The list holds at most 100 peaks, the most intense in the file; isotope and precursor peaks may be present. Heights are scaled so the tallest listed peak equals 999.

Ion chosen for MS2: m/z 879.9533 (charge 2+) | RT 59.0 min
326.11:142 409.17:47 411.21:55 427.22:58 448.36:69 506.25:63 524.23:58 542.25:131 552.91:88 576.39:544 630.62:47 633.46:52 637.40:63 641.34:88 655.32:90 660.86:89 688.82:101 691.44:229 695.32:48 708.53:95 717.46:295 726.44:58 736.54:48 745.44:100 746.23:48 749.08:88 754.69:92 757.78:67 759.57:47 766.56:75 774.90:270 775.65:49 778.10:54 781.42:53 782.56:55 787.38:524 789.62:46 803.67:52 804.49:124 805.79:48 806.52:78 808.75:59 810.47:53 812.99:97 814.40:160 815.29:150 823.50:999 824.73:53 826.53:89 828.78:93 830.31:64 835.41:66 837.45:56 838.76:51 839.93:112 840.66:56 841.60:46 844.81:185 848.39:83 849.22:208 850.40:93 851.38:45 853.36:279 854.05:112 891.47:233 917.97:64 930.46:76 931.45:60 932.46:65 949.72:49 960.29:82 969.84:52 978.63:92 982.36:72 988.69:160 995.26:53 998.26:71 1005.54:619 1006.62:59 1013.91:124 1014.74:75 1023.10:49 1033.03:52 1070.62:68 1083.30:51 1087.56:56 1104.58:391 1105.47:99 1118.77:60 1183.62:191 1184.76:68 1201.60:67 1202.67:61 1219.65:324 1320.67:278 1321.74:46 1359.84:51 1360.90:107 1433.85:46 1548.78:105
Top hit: IPDLTDVNSIDKWSR
Reliability: 0.99
Runners-up: -
Modified residues: none
Molecular formula: C77H123N21O26
Theoretical neutral mass: 1757.8948 Da
Error: -1.6 ppm
Matched intensity: 55%
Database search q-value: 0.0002
Residues the ladder does not order: W13-R15
Peaks accounted for:
823.50: y14^2
1005.54: y8
576.39: y4
787.38: y6-17
1104.58: y9
1219.65: y10
717.46: y12^2
1320.67: y11
774.90: y13^2
891.47: y7
691.44: y5
1183.62: b11
814.40: y14-18^2
326.11: b3
804.49: y6
1548.78: y13
1105.47: y9 iso1
708.53: y12-18^2
655.32: b6
660.86: y11^2
552.91: y9^2
448.36: y3
1184.76: b11 iso1
1201.60: y10-18
637.40: b6-18
1006.62: y8 iso1
726.44: a7
1087.56: y9-17
411.21: a4
1321.74: y11 iso1
1433.85: y12

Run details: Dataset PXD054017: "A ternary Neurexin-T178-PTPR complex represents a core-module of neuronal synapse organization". Species in the dataset: Mus musculus and Rattus norvegicus. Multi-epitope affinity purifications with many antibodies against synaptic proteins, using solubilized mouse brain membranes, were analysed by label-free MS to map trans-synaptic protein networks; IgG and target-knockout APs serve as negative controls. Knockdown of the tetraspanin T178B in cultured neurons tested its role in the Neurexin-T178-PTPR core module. Conditions of this sample: material: brain membrane fraction; treatment: affinity purification with anti-GBRG2; method: Orbitrap Elite, CID top10. Digestion: trypsin. Fragment m/z values are accurate only to about 0.5.